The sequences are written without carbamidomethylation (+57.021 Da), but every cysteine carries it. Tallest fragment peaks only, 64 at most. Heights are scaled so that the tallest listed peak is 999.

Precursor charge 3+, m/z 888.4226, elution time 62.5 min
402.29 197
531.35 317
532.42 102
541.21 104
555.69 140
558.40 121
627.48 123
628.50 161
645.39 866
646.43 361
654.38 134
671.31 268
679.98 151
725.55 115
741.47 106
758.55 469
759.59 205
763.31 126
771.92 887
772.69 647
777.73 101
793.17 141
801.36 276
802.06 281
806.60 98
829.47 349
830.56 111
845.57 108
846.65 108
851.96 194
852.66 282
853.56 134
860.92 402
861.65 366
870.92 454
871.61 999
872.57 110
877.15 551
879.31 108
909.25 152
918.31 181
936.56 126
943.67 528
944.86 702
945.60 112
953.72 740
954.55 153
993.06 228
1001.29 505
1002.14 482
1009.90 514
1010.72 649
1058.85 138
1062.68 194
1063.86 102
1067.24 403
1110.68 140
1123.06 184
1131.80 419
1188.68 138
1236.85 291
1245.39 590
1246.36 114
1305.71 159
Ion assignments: no assignments
Best match: unknown
Neutral mass: 2662.246 Da

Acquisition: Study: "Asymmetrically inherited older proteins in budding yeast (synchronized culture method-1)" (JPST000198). Sample species: Saccharomyces cerevisiae. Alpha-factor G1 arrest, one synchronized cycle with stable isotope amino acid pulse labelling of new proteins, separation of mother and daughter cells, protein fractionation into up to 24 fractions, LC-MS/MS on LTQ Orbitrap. Sample conditions: material: mother cells; treatment: alpha-factor synchronization; time: one cell cycle after G1 release; fraction: fraction 5. enzyme=trypsin. Data were collected on LTQ Orbitrap. Fragment tolerance: 0.5 m/z.